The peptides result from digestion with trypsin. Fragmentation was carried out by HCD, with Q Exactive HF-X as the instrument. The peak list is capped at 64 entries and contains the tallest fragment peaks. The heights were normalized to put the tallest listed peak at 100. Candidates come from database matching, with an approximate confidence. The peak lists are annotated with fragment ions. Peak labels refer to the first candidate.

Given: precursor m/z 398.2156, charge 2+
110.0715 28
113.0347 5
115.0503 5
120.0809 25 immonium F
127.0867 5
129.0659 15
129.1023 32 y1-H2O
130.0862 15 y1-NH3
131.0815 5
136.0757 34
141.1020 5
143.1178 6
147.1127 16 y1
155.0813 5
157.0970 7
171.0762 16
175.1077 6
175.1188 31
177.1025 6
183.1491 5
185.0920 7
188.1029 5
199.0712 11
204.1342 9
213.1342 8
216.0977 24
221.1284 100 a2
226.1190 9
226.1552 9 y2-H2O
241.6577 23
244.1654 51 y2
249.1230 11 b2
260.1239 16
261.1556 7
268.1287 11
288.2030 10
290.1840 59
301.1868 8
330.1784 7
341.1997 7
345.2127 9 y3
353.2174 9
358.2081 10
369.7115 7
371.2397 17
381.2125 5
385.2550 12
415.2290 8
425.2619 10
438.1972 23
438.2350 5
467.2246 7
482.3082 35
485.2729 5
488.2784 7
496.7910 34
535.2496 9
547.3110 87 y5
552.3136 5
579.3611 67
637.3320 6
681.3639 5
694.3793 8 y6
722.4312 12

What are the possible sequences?
TFTTTPK (99%)

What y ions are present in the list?
y1, y2, y3, y5 and y6.

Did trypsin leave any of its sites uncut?
Zero missed sites.

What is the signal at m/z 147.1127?
m/z 147.1127 represents y1, namely the last residue (K), charge 1+.

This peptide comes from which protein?
Transcription initiation factor TFIID, subunit TAF12 (Also component of histone acetyltransferase SAGA) (A0A0F7SX55), residues 201 to 207.